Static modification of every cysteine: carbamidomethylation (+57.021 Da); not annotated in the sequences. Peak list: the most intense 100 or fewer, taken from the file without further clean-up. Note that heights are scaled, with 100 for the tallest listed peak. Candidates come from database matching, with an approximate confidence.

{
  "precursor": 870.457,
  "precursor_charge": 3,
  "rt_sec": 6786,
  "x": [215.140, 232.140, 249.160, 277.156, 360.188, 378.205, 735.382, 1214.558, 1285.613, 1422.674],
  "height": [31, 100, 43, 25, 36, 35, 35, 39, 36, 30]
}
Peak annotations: 232.140 is y2 +GR, 735.382 is y7, 1214.558 is y12, 1285.613 is y13 +A, 1422.674 is y14 +H, 277.156 is b2 +LY, 378.205 is b3 +T, 360.188 is b3-H2O, 249.160 is a2, 215.140 is int. TL
Plausible peptides:
- LYTLVLGSQVLHAAGYGMGLAFDGR 90%
Molecular formula: C119H185N31O33S; Theoretical neutral mass: 2608.3472 Da; Measured neutral mass: 2608.349 Da

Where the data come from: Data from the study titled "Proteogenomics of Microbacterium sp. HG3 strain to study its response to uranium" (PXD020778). Source organism: Microbacterium sp. Conditions of this sample: strain: HG3. The protein sample was treated with trypsin for digestion. Instrument | Q Exactive HF.